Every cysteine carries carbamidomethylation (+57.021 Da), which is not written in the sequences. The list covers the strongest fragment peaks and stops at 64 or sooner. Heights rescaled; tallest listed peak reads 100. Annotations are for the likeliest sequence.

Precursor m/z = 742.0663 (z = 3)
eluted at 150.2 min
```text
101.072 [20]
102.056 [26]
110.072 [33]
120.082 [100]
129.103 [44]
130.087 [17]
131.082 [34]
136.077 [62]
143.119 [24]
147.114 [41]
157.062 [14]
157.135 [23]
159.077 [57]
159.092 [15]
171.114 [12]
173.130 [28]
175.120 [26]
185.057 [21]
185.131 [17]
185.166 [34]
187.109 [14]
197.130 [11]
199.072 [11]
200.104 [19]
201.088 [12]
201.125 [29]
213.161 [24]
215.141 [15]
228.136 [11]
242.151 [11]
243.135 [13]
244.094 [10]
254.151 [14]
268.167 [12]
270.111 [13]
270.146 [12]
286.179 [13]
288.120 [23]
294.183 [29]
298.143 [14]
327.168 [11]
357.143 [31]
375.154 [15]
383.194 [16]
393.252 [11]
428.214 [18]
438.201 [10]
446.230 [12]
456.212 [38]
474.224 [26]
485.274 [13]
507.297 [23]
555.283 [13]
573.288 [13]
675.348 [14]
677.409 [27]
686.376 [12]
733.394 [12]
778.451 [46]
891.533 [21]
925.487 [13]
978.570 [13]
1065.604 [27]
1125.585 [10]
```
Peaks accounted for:
147.114,y(1)
294.183,y(2)
393.252,y(3)
197.130,y(3)^2
507.297,y(4)
254.151,y(4)^2
677.409,y(6)
778.451,y(7)
891.533,y(8)
978.570,y(9)
1065.604,y(10)
159.077,b(2)
288.120,b(3)
375.154,b(4)
474.224,b(5)
573.288,b(6)
686.376,b(7)
129.103,y(1)-H2O
130.087,y(1)-NH3
270.111,b(3)-H2O
357.143,b(4)-H2O
456.212,b(5)-H2O
555.283,b(6)-H2O
131.082,a(2)
446.230,a(5)
143.119,int(GL-CO)
171.114,int(GL)
173.130,int(IS-CO)
185.166,int(VI-CO)
187.109,int(SV)
201.088,int(AE)
201.125,int(IS)
213.161,int(VI)
215.141,int(LT)
228.136,int(IN)
268.167,int(SVV-H2O)
286.179,int(SVV)
102.056,Imm-E
120.082,Imm-F
Matches:
#1 SAESVVISDTGLSSLTGINVFK: 99%
Formula: C97H162N24O35
Intensity explained: 69%
Cleavages seen: 15 of 21
Species: Candida albicans
Observed mass: 2223.177 Da
Peptide ends: one end was not made by the enzyme

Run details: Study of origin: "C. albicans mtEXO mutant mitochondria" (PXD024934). The sample derives from Candida albicans. The sample: material: isolated mitochondria; extract: FASP trypsin digest. Enzyme used for proteolysis: trypsin. Spectra from LTQ Orbitrap Elite, fragmentation method HCD.